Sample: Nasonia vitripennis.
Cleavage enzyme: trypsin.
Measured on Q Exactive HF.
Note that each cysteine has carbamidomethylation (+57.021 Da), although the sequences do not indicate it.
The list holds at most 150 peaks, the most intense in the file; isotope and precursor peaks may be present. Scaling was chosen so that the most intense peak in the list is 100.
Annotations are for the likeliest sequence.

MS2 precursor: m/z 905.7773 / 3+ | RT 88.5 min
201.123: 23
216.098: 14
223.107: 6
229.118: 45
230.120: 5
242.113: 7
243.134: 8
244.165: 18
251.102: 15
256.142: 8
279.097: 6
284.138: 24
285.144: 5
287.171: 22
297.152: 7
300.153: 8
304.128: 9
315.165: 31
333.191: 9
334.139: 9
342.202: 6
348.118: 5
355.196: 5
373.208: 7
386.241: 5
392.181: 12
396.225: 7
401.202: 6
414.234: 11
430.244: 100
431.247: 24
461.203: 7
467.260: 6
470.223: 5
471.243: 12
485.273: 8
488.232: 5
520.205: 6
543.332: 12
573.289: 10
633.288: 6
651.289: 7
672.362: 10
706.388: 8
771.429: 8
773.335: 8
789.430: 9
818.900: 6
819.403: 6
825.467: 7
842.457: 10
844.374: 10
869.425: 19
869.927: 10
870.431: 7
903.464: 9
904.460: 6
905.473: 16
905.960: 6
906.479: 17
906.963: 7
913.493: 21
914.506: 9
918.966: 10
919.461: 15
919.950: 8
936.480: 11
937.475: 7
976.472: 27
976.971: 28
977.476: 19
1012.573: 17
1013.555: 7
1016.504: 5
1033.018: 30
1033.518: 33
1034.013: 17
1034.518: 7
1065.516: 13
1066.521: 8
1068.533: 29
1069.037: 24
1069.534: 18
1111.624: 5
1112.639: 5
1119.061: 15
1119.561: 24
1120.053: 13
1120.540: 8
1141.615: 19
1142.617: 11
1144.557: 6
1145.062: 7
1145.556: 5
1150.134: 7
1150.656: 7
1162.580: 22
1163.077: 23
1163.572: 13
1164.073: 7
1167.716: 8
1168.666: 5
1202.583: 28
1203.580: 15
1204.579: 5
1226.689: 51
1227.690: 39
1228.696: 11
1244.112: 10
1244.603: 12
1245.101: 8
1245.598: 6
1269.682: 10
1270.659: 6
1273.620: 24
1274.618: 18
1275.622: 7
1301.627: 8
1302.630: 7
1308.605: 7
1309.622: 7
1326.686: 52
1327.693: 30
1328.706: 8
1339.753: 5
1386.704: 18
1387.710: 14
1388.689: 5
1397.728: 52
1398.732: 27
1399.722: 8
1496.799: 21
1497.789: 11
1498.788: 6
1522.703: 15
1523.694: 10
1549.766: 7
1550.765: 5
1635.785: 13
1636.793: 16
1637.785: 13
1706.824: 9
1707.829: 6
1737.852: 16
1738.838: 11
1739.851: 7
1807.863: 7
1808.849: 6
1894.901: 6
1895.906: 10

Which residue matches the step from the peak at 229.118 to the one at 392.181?
That is a gap of 163.063, so it matches tyrosine (Y) (residue mass 163.063).

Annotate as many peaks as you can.
333.191 y2, 430.244 y3, 543.332 y4, 706.388 y5, 936.480 y7, 1065.516 y8, 1202.583 y9, 1273.620 y10, 1386.704 y11, 1549.766 y12, 1636.793 y13, 818.900 y13 2+, 1737.852 y14, 869.425 y14 2+, 918.966 y15 2+, 976.472 y16 2+, 1033.018 y17 2+, 1068.533 y18 2+, 1119.061 y19 2+, 1162.580 y20 2+, 1244.112 y21 2+, 1301.627 y22 2+, 229.118 b2, 392.181 b3, 651.289 b6, 919.461 y7-NH3, 461.203 b4-H2O, 633.288 b6-H2O, 201.123 a2, 223.107 YS-CO internal, 251.102 YS internal, 256.142 PW-CO internal, 279.097 DY internal, 284.138 PW internal, 300.153 ALD internal, 401.202 TALD internal, 230.120 b2 M+1, 285.144 PW internal M+1, 431.247 y3 M+1, 819.403 y13 2+ M+1, 869.927 y14 2+ M+1, 870.431 y14 2+ M+2, 976.971 y16 2+ M+1, 977.476 y16 2+ M+2, 1033.518 y17 2+ M+1, 1034.013 y17 2+ M+2, 1034.518 y17 2+ M+3, 1066.521 y8 M+1, 1069.037 y18 2+ M+1, 1069.534 y18 2+ M+2, 1119.561 y19 2+ M+1, 1120.053 y19 2+ M+2, 1163.077 y20 2+ M+1, 1163.572 y20 2+ M+2, 1164.073 y20 2+ M+3, 1203.580 y9 M+1, 1204.579 y9 M+2, 1244.603 y21 2+ M+1, 1245.101 y21 2+ M+2, 1245.598 y21 2+ M+3, 1274.618 y10 M+1, 1275.622 y10 M+2, 1387.710 y11 M+1, 1550.765 y12 M+1, 1637.785 y13 M+1

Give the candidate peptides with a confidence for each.
LDYSTALDVTSYLAHETEYLPWK
Reliability: very high
Likely also present: SAGVVAGQEVAAVVAEEPK [z=2] - 216.098 b3, 244.165 y2, 315.165 b4, 373.208 y3, 414.234 b5, 485.273 b6, 573.289 y5, 842.457 y8, 913.493 y9, 1141.615 y11, 1326.686 y13, 1397.728 y14, 1496.799 y15